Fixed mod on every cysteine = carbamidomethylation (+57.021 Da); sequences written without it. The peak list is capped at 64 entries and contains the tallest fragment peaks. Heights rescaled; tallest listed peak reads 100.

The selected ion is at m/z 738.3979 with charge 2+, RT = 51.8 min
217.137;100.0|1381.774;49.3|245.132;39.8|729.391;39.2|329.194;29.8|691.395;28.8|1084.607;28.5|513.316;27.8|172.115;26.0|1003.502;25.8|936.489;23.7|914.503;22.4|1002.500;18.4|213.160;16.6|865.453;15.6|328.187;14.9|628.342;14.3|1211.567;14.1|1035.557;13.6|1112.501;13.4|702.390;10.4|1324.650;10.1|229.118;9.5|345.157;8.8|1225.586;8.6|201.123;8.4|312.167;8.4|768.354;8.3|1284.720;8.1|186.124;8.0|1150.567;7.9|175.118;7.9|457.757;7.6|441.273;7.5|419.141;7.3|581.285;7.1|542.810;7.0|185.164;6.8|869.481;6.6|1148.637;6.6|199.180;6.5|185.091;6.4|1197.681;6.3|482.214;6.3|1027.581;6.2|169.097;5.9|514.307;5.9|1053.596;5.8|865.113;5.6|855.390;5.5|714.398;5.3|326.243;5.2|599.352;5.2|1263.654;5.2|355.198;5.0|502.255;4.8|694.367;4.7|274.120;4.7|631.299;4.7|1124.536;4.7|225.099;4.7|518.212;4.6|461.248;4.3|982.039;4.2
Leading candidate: VLLFPWTEQ[+0.9840]SVR
Conf.: 0.40
Not ruled out: other [0.60]
Precursor neutral mass: 1474.781 Da
Annotation:
729.391: p-H2O^2
1003.502: y8
213.160: b2
1150.567: y9
175.118: y1
185.164: a2
326.243: b3
1263.654: y10
502.255: y8^2

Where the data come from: Taxon: Mus musculus. Sample conditions: material: liver; extract: carbamyl-lysine peptide immunoenrichment. Enzyme used for proteolysis: trypsin. The measurements used Orbitrap Fusion Lumos as the mass spectrometer and HCD for fragmentation.